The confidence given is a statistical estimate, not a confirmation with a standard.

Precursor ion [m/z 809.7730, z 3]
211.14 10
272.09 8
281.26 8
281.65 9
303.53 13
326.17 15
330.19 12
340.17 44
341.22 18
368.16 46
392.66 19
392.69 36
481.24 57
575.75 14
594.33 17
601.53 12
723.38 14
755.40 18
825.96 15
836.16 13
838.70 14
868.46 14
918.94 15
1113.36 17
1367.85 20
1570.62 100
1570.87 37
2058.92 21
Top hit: [Carbamidomethyl]-YFILPESLPLDTLLIDEGPPK
Confidence in the match: tentative, 40%
Peak annotations:
326.17 → internal PLD
340.17 → a2
341.22 → y3
368.16 → b2
481.24 → b3
594.33 → b4
755.40 → y7

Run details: The sample was prepared from Schistosoma mansoni. For digestion, trypsin was used.